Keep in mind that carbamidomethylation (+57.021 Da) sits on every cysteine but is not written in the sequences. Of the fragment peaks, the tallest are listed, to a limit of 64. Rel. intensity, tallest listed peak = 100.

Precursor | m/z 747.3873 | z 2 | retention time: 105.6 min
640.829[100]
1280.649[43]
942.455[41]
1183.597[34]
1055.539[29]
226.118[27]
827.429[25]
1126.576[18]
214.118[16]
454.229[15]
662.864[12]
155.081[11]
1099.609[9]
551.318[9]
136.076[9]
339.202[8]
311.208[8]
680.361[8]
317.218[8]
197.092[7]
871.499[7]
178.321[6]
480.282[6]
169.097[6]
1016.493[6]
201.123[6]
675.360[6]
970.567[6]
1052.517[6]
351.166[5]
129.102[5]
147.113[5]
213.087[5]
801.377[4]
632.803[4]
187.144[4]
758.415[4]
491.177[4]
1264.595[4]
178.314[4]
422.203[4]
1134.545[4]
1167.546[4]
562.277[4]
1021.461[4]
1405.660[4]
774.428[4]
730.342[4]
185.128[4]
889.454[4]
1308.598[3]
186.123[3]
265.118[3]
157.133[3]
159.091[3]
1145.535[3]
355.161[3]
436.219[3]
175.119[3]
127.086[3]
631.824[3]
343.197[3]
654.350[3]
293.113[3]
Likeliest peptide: VNPGALDFEAYGLK [50%]; VNPGALDFEAYGIK [50%]
Precursor neutral mass: 1492.760 Da
Annotation (best match): {"127.086": "internal PG-CO", "129.102": "y1-H2O", "136.076": "immonium Y", "147.113": "y1", "155.081": "internal PG", "157.133": "internal AL-CO", "185.128": "internal AL", "186.123": "a2", "197.092": "b2-NH3", "214.118": "b2", "226.118": "internal PGA", "317.218": "y3", "339.202": "internal PGAL", "351.166": "b4-NH3", "422.203": "b5-NH3", "454.229": "internal PGALD", "480.282": "y4", "551.318": "y5", "631.824": "y12-H2O++", "640.829": "y12++", "680.361": "y6", "827.429": "y7", "942.455": "y8", "1055.539": "y9", "1126.576": "y10", "1183.597": "y11", "1280.649": "y12"}

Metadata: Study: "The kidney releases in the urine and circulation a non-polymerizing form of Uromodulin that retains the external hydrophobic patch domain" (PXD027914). Sample details: organism: Homo sapiens; method: Orbitrap Fusion Lumos, trypsin digest, EThcD. The digesting enzyme was trypsin. How were the ions fragmented? By HCD.